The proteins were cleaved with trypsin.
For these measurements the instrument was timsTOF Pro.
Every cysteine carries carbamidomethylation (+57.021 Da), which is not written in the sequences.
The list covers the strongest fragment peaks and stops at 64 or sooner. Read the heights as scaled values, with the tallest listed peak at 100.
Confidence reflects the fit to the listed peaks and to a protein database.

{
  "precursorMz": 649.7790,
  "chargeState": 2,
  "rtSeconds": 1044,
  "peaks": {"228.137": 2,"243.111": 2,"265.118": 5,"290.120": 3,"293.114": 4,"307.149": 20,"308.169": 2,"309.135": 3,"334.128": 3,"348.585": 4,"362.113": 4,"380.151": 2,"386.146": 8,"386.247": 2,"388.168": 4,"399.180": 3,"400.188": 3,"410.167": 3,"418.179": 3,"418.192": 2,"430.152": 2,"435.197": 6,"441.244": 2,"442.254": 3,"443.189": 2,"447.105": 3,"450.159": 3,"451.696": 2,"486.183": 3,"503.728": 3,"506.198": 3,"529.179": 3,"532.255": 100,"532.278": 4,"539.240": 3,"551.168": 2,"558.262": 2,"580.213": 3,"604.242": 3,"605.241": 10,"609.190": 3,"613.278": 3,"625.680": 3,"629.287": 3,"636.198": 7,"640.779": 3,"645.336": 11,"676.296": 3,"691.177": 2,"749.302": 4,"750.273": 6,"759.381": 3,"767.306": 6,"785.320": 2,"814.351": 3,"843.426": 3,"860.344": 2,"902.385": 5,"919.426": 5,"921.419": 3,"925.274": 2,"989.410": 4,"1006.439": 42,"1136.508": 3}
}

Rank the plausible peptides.
YESCNIPQCK
How sure: 99%

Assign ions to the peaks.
[(532.26, "y4"), (1006.44, "y8"), (307.15, "y2"), (645.34, "y5"), (636.20, "b5-18"), (767.31, "b6"), (750.27, "b6-17"), (435.20, "y3"), (902.39, "y7-17"), (265.12, "a2"), (919.43, "y7"), (989.41, "y8-17"), (293.11, "b2"), (362.11, "internal SCN"), (749.30, "b6-18"), (388.17, "internal CNI"), (290.12, "y2-17"), (759.38, "y6"), (503.73, "y8(2+)"), (418.18, "y3-17"), (640.78, "p-18(2+)"), (451.70, "y7-17(2+)"), (380.15, "b3"), (228.14, "internal NI")]

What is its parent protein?
Macrophage stimulating 1 (mst1, A0A8D0A2A7, Sander lucioperca), residues 234 to 243.

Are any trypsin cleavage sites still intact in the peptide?
Count: 0.